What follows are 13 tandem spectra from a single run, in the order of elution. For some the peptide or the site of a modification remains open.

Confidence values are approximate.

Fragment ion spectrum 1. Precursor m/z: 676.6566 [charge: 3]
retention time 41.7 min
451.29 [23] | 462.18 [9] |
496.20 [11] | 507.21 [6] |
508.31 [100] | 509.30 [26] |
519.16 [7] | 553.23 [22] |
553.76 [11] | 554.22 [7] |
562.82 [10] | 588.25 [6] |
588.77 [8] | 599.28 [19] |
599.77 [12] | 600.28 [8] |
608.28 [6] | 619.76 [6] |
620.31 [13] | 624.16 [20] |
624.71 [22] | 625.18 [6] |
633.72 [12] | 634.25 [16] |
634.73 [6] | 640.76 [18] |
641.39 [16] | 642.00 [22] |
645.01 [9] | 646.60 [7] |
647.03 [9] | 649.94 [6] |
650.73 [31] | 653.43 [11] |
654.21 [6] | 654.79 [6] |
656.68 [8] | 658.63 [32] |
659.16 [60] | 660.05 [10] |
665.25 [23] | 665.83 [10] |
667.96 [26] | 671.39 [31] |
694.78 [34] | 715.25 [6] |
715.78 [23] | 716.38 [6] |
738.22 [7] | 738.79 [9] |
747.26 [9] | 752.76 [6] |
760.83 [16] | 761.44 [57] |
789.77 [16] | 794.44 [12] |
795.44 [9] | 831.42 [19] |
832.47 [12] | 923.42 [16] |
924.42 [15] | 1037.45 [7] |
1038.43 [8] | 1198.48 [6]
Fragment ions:
451.29  y1+
508.31  y2+
671.39  y3+
831.42  y4+
496.20  y5++
738.79  y9++
794.44  b6+
923.42  b7+
462.18  b7++
1037.45  b8+
519.16  b8++
599.28  b9++
760.83  b11++
789.77  b12++
553.23  b4+ or y6++
509.30  y2+ iso1
832.47  y4+ iso1
Peptide call: RHC(cam)VQLENC(cam)C(cam)YGK(tmtpro) - confident
Modifications: carbamidomethylation on C3, carbamidomethylation on C9, carbamidomethylation on C10 and a TMTpro tag on K13
Precursor mass error: +1.0 ppm
Bond coverage: 8 of 12
Species: Streptomyces formicae
Precursor neutral mass: 2026.948 Da

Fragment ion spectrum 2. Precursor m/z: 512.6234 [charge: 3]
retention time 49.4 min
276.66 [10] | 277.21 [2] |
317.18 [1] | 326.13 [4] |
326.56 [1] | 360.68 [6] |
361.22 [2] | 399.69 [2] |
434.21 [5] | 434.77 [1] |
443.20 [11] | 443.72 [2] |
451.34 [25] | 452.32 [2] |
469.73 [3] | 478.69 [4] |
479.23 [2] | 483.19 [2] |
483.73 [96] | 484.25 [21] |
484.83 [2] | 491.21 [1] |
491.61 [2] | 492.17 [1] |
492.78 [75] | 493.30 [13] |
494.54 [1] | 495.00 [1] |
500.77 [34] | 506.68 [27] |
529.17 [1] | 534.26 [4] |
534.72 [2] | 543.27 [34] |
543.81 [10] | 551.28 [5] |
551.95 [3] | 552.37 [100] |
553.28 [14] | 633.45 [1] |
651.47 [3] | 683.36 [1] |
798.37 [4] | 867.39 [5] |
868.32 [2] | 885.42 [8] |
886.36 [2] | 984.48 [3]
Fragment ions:
451.34  y1+
552.37  y2+
276.66  y2++
651.47  y3+
326.13  y3++
484.25  y6++
798.37  b4+
399.69  b4++
885.42  b5+
443.20  b5++
984.48  b6+
492.78  b6++
543.27  b7++
551.28  b2-H2O+
867.39  b5-H2O+
506.68  prec-H2O+++
452.32  y1+ iso1
553.28  y2+ iso1
868.32  b5-H2O+ iso1
886.36  b5+ iso1
Peptide call: (tmtpro)-YTNN(deam)SVTK(tmtpro) - leaning; alternatively (tmtpro)-YTN(deam)NSVTK(tmtpro) - doubtful
Same sequence; the site is what is uncertain.
Species: Streptomyces formicae
Precursor neutral mass: 1534.848 Da

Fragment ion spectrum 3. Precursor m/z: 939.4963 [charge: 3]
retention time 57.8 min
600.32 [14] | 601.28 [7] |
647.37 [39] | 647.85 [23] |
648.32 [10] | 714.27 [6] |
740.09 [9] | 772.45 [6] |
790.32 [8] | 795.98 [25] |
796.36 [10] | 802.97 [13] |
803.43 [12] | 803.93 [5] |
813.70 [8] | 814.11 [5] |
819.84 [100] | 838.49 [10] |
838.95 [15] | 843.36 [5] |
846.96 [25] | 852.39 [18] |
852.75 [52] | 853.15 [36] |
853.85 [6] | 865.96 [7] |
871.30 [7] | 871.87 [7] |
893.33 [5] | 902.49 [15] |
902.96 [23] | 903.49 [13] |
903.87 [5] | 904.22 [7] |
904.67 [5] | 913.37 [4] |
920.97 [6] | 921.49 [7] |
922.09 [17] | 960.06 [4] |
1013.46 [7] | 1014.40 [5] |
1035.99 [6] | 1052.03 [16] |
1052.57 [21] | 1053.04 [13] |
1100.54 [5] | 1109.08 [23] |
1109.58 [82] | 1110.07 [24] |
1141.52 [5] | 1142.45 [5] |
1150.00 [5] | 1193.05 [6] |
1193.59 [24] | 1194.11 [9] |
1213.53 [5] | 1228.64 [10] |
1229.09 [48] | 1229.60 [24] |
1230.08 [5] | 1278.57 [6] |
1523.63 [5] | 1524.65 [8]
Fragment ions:
600.32  y7+
714.27  y8+
1013.46  y12+
1141.52  y13+
1523.63  y17+
647.37  b9++
802.97  b12++
838.95  b13++
902.96  b14++
1052.57  b18++
1109.58  b19++
1193.59  b21++
1229.09  b22++
922.09  b15-H2O++
601.28  y7+ iso1
1014.40  y12+ iso1
Peptide call: (tmtpro)-TLGGGGGGK(tmtpro)PDVAQGGGQNPAAVGDA - fairly confident
Modifications: a TMTpro tag on the N-terminus and a TMTpro tag on K9
Precursor mass error: -1.4 ppm
Bond coverage: 8 of 25
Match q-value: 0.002
Species: Streptomyces formicae
Precursor neutral mass: 2815.467 Da

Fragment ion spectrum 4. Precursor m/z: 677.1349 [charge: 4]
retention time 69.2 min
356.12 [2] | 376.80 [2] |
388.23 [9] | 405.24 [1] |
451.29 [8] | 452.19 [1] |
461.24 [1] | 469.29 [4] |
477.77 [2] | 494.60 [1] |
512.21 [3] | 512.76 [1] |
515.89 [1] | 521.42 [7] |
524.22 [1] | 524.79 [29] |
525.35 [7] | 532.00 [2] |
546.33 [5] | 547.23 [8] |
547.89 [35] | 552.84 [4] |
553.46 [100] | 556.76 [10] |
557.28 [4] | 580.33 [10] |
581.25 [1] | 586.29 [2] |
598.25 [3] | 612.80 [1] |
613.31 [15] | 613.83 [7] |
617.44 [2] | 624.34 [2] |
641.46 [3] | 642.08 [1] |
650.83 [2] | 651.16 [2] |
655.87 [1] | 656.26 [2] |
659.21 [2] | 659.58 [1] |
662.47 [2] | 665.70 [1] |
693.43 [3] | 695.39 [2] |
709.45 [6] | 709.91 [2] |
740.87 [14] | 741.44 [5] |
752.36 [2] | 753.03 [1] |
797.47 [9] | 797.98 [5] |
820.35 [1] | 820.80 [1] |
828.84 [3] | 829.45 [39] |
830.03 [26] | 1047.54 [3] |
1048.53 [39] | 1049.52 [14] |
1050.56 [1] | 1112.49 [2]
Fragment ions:
451.29  y1+
580.33  y2+
693.43  y3+
1048.53  y6+
524.79  y6++
740.87  y7++
797.47  y8++
695.39  b4+
521.42  b8++
556.76  b9++
613.31  b10++
829.45  b11++
512.21  b8-H2O++
547.89  b9-H2O++
452.19  y1+ iso1
581.25  y2+ iso1
1049.52  y6+ iso1
Peptide call: (tmtpro)-TAFAGSDSALK(tmtpro)PEEIEK(tmtpro) - confident
Modifications: a TMTpro tag on the N-terminus, a TMTpro tag on K11 and a TMTpro tag on K17
Precursor mass error: -0.0 ppm
Bond coverage: 8 of 16
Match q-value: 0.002
Species: Streptomyces formicae
Precursor neutral mass: 2704.510 Da

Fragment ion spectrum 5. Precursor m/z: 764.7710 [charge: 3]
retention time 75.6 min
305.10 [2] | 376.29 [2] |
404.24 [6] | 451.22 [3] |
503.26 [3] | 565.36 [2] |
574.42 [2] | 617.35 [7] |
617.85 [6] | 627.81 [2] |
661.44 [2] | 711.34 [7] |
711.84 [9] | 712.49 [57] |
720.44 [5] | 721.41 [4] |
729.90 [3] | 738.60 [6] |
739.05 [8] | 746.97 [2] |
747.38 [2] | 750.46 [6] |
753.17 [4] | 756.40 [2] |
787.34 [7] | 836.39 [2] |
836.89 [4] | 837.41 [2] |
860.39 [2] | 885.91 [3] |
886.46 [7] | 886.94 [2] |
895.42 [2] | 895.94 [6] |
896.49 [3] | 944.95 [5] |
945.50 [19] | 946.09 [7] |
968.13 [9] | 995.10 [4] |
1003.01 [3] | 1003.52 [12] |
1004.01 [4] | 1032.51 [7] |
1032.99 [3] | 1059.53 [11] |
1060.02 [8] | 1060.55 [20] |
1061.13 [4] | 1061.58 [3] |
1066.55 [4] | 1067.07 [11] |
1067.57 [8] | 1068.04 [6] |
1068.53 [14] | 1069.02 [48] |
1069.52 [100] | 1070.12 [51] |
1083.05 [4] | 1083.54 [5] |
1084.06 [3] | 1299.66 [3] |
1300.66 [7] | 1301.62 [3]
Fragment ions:
720.44  y6+
895.42  y18++
944.95  y19++
404.24  b1+
503.26  b2+
574.42  b3+
661.44  b4+
617.35  b11++
1003.01  b18++
376.29  a1+
1059.53  y9+ or b19++
Peptide call: (tmtpro)-VVASGGTSGGRPLEVVYALR - fairly confident
Modifications: a TMTpro tag on the N-terminus
Precursor mass error: -0.5 ppm
Bond coverage: 7 of 19
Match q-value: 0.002
Species: Streptomyces formicae
Precursor neutral mass: 2291.291 Da

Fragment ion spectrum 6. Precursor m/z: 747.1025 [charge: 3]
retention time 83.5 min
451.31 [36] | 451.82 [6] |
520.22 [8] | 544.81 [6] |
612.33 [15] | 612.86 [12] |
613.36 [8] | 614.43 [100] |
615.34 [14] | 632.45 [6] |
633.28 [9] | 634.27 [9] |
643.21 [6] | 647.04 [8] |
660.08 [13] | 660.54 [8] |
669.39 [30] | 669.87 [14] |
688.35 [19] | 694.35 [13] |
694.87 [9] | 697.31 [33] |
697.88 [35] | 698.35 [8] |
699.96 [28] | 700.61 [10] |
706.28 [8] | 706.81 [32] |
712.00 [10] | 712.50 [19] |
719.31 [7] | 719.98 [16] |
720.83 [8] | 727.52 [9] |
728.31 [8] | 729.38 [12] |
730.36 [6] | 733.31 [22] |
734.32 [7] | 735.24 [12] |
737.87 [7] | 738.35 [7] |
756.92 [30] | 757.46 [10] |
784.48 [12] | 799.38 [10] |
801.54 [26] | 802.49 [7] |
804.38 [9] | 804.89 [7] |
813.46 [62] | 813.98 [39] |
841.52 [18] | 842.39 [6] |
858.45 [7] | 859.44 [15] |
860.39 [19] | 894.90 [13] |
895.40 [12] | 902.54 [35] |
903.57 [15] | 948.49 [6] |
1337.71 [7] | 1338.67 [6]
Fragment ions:
451.31  y1+
614.43  y2+
727.52  y3+
784.48  y4+
841.52  y5+
1337.71  y10+
669.39  y10++
719.98  y11++
688.35  b5+
801.54  b6+
902.54  b7+
451.82  b7++
699.96  b12++
756.92  b14++
813.46  b15++
894.90  b16++
615.34  y2+ iso1
802.49  b6+ iso1
842.39  y5+ iso1
903.57  b7+ iso1
1338.67  y10+ iso1
Peptide call: (tmtpro)-LAAAGLTPNDGLGGIYK(tmtpro) - confident
Modifications: a TMTpro tag on the N-terminus and a TMTpro tag on K17
Precursor mass error: -0.6 ppm
Bond coverage: 8 of 16
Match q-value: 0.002
Species: Streptomyces formicae
Precursor neutral mass: 2238.286 Da

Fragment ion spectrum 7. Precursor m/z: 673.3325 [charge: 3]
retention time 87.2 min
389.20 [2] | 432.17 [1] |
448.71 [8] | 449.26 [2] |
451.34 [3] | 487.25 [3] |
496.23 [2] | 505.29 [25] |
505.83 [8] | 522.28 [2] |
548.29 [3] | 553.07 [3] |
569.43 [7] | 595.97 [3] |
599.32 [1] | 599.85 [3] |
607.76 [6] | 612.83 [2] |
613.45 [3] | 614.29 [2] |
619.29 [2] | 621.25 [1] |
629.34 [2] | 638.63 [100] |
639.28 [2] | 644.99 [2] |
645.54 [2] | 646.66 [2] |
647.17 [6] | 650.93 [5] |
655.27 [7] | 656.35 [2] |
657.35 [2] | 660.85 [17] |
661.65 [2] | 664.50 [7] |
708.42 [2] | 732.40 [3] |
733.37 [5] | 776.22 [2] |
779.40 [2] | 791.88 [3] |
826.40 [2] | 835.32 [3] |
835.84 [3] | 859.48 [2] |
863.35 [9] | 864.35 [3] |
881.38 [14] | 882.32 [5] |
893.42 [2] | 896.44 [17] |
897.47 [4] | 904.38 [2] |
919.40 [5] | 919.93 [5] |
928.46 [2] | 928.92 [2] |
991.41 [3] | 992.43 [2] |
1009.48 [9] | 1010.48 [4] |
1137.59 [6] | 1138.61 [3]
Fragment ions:
881.38  y8+
733.37  b4+
896.44  b5+
1137.59  b7+
569.43  b7++
791.88  b11++
638.63  b14+++
863.35  y8-H2O+
505.29  b6++ or y9++
1009.48  y9+ or b6+
882.32  y8+ iso1
897.47  b5+ iso1
1138.61  b7+ iso1
Peptide call: (tmtpro)-ALDEYIQPYQGSWGS - fairly confident
Modifications: a TMTpro tag on the N-terminus
Precursor mass error: +0.2 ppm
Bond coverage: 5 of 14
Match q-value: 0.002
Species: Streptomyces formicae
Precursor neutral mass: 2016.976 Da

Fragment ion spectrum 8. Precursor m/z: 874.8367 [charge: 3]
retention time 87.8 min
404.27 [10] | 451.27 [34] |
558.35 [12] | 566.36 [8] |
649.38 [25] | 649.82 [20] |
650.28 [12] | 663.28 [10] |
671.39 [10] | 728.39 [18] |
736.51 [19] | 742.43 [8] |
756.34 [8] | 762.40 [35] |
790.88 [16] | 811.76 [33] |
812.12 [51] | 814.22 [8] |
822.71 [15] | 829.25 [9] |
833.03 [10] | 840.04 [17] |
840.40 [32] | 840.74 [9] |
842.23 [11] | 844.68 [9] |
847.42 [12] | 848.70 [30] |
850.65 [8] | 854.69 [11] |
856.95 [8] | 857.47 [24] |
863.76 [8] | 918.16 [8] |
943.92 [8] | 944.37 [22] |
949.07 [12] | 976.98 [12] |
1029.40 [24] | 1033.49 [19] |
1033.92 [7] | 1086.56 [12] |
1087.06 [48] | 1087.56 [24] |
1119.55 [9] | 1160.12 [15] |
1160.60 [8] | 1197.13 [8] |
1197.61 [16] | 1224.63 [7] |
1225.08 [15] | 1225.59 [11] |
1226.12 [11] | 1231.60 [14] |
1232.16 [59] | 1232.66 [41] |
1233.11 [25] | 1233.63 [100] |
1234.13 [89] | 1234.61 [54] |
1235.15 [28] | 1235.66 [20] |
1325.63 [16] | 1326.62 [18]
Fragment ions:
451.27  y1+
566.36  y2+
736.51  y4+
649.38  y6++
742.43  y8++
976.98  y12++
1033.49  y13++
558.35  b3+
671.39  b4+
1325.63  b10+
663.28  b10++
944.37  b12++
1029.40  b14++
1087.06  b15++
847.42  y5-H2O+
Peptide call: (tmtpro)-PGVLYSAFADK(tmtpro)EGLDK(tmtpro) - leaning
Precursor neutral mass: 2621.488 Da

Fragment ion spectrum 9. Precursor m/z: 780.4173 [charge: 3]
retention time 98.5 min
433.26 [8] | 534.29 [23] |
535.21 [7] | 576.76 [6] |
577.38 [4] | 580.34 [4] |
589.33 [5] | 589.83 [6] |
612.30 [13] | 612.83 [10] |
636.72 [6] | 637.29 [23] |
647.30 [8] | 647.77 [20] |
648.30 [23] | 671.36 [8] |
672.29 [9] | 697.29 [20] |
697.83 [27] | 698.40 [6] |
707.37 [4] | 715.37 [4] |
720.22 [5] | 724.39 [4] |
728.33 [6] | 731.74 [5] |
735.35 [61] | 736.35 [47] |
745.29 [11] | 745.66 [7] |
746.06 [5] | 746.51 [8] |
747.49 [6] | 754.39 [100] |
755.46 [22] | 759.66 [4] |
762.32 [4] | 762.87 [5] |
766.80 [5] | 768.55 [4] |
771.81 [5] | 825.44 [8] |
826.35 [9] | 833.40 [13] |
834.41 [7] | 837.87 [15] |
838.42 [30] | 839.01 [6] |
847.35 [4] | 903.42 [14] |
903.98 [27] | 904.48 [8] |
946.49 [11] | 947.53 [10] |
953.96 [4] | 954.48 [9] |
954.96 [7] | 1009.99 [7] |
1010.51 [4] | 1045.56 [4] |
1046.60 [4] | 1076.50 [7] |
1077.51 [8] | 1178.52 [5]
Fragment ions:
433.26  y3+
534.29  y4+
647.30  y5+
833.40  y7+
946.49  y8+
1045.56  y9+
838.42  b5+
612.30  b10++
648.30  b11++
697.83  b12++
754.39  b13++
903.98  b16++
954.48  b17++
728.33  y6-H2O+
1077.51  b8-H2O+
535.21  y4+ iso1
834.41  y7+ iso1
Peptide call: (tmtpro)-LAADYEAGGAAVISVLTEER - fairly confident
Modifications: a TMTpro tag on the N-terminus
Precursor mass error: -1.7 ppm
Bond coverage: 8 of 19
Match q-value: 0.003
Species: Streptomyces formicae
Precursor neutral mass: 2338.230 Da

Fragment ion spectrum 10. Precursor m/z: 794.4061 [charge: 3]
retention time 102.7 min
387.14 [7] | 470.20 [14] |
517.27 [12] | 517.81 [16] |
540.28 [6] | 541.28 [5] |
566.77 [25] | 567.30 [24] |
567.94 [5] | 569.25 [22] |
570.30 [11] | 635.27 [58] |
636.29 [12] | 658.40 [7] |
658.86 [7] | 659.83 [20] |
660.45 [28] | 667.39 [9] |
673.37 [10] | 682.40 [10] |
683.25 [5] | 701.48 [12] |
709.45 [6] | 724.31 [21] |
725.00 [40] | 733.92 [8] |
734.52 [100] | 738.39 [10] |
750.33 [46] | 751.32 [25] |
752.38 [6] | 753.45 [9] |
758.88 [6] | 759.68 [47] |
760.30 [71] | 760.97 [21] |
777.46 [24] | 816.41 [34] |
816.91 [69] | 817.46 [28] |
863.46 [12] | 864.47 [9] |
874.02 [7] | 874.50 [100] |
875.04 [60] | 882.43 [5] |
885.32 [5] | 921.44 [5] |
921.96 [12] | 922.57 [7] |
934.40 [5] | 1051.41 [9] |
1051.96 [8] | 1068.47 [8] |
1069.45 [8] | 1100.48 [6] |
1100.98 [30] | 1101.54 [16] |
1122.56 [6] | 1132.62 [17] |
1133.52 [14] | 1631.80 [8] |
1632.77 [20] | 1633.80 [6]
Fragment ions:
540.28  y5+
750.33  y7+
863.46  y8+
934.40  y9+
673.37  b4+
1132.62  b8+
566.77  b8++
659.83  b9++
724.31  b10++
760.30  b11++
1631.80  b12+
816.91  b12++
921.96  b14++
1051.41  b17++
1100.98  b18++
635.27  y6-H2O+
636.29  y6-H2O+ iso1
751.32  y7+ iso1
1133.52  b8+ iso1
Peptide call: (tmtpro)-APVTC(cam)EAVWEALPLGSDVY - fairly confident
Modifications: a TMTpro tag on the N-terminus and carbamidomethylation on C5
Precursor mass error: +0.8 ppm
Bond coverage: 9 of 18
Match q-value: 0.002
Species: Streptomyces formicae
Precursor neutral mass: 2380.196 Da

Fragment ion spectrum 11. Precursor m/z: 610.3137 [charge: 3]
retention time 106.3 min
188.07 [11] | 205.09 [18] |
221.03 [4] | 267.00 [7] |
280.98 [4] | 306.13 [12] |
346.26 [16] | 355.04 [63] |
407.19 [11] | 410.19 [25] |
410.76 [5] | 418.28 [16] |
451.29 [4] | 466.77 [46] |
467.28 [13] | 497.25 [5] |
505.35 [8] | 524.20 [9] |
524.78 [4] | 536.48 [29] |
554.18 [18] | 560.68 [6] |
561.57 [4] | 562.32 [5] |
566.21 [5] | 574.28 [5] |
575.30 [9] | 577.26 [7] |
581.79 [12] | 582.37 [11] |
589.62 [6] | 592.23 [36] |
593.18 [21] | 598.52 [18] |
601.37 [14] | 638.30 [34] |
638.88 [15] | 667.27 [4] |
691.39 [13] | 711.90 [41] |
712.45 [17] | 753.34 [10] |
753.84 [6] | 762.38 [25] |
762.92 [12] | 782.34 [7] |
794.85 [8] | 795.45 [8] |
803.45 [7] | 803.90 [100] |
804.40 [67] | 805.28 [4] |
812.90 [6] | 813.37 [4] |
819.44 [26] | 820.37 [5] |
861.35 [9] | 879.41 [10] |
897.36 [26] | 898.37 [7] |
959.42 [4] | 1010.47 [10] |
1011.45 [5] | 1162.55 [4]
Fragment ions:
205.09  y1+
306.13  y2+
407.19  y3+
554.18  y4+
667.27  y5+
782.34  y6+
897.36  y7+
1010.47  y8+
418.28  b1+
505.35  b2+
562.32  b3+
691.39  b4+
346.26  b4++
819.44  b5+
410.19  b5++
466.77  b6++
524.20  b7++
1162.55  b8+
581.79  b8++
638.30  b9++
711.90  b10++
762.38  b11++
812.90  b12++
879.41  y7-H2O+
753.34  b11-H2O++
803.90  b12-H2O++
820.37  b5+ iso1
898.37  y7+ iso1
1011.45  y8+ iso1
Peptide call: (tmtpro)-ISGEQLDDLFTTW - confident
Modifications: a TMTpro tag on the N-terminus
Precursor mass error: -1.2 ppm
Bond coverage: 12 of 12
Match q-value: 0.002
Species: Streptomyces formicae
Precursor neutral mass: 1827.919 Da

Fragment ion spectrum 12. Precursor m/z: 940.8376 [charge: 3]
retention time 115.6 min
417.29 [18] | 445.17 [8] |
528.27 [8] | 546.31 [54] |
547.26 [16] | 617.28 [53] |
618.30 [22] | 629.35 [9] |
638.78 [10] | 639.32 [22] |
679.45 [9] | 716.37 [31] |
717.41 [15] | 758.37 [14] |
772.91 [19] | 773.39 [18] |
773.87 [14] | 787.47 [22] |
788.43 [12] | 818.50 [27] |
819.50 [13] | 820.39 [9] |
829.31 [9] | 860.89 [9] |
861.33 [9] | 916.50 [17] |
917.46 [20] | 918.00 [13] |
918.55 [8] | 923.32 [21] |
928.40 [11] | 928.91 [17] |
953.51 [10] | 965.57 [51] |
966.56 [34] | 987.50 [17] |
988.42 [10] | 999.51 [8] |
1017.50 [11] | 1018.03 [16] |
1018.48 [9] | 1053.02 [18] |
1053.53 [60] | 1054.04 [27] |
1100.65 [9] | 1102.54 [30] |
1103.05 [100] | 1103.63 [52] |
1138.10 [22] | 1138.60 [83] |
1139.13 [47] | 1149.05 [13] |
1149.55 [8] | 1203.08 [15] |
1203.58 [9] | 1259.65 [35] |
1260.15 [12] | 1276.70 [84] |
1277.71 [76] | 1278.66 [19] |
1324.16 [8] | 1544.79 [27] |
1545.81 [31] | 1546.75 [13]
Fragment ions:
417.29  y3+
546.31  y4+
617.28  y5+
716.37  y6+
787.47  y7+
916.50  y8+
987.50  y9+
1100.65  y10+
1544.79  y14+
772.91  y14++
928.91  y17++
818.50  b5+
965.57  b6+
1276.70  b9+
860.89  b13++
917.46  b14++
953.51  b15++
1018.03  b16++
1053.53  b17++
1103.05  b18++
1138.60  b19++
1259.65  b21++
1324.16  b22++
528.27  y4-H2O+
1149.55  a8+
547.26  y4+ iso1
618.30  y5+ iso1
717.41  y6+ iso1
788.43  y7+ iso1
819.50  b5+ iso1
966.56  b6+ iso1
988.42  y9+ iso1
1277.71  b9+ iso1
Peptide call: (tmtpro)-VIATEFPDVPAEFLAEAVAEIER - confident
Modifications: a TMTpro tag on the N-terminus
Precursor mass error: -0.3 ppm
Bond coverage: 13 of 22
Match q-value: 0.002
Species: Streptomyces formicae
Precursor neutral mass: 2819.491 Da

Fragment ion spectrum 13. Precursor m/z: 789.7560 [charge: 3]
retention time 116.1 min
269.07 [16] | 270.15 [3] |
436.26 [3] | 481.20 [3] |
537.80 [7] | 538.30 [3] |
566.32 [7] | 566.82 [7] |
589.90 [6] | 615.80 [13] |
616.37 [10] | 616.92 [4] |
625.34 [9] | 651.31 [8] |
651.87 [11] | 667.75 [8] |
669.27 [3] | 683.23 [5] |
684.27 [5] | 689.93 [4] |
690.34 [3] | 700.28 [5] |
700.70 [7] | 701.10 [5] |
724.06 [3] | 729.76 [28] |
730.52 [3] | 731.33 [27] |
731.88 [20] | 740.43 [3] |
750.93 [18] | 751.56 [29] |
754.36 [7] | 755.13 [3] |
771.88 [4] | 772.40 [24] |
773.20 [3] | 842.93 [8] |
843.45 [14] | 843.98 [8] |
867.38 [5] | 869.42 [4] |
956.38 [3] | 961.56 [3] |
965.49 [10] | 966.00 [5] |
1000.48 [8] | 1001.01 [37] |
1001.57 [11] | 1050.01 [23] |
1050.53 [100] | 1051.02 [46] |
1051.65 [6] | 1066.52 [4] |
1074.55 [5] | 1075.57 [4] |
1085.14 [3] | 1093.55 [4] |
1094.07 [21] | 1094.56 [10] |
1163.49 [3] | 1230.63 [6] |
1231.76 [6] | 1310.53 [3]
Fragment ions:
269.07  y2+
683.23  y6+
867.38  y8+
1066.52  y10+
961.56  b7+
1074.55  b8+
1230.63  b10+
615.80  b10++
651.87  b11++
750.93  b13++
843.45  b15++
965.49  b17++
1001.01  b18++
1050.53  b19++
1094.07  b20++
Peptide call: (tmtpro)-LGIAAC(cam)AIGVAQAALDEAVSY - fairly confident
Modifications: a TMTpro tag on the N-terminus and carbamidomethylation on C6
Precursor mass error: -0.6 ppm
Bond coverage: 10 of 20
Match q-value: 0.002
Species: Streptomyces formicae
Precursor neutral mass: 2366.246 Da

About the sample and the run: Origin (species): Streptomyces formicae. Sample conditions: material: whole-cell biomass; medium: SFM agar; time: 5 days growth. Digested with trypsin. MS/MS on Orbitrap Eclipse, fragmentation by CID. Fragment masses are of low resolution, good to about 0.5 m/z.